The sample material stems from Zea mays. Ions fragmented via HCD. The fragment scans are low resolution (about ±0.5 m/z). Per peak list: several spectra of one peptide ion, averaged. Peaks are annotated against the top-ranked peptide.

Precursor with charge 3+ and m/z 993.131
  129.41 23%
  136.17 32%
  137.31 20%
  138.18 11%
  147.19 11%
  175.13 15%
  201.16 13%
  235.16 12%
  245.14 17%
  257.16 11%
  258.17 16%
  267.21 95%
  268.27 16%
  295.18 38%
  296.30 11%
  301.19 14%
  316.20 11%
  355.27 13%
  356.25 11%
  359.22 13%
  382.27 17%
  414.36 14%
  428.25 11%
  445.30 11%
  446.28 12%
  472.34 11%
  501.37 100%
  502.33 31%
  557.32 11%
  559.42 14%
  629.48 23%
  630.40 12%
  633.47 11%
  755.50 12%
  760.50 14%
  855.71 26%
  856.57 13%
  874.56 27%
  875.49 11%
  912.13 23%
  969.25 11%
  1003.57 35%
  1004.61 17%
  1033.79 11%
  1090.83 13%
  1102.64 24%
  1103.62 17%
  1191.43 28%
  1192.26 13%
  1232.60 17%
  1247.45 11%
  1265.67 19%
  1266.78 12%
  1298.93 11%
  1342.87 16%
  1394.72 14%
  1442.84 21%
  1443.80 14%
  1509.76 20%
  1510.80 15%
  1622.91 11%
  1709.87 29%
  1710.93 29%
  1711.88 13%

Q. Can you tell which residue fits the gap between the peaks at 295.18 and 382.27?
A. The gap amounts to 87.09; the matching residue is serine (S) at residue mass 87.03.

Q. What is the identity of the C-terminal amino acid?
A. Lysine (K).

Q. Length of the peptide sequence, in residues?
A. 25 residues long.

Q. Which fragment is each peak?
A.
ion	m/z
y1	147.19
y4	501.37
y5	629.48
y6	760.50
y7	874.56
y8	1003.57
y9	1102.64
y10	1265.67
y10^2	633.47
y11	1394.72
y12	1509.76
y12^2	755.50
y13	1622.91
y14	1709.87
y14^2	855.71
y15^2	912.13
y18^2	1090.83
y20^2	1191.43
y22^2	1298.93
b2	295.18
b3	382.27
y2-18	257.16
y2-17	258.17
a2	267.21
immonium Y	136.17
y4 13C	502.33
y5 13C	630.40
y7 13C	875.49
y8 13C	1004.61
y9 13C	1103.62
y10 13C	1266.78
y12 13C	1510.80
y14 13C	1710.93

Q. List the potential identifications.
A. FFSSQSNDELISLDEYVENMKPEQK (confident, 99%)

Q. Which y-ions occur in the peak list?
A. y1, y4, y5, y6, y7, y8, y9, y10, y11, y12, y13, y14, y15, y18, y20 and y22.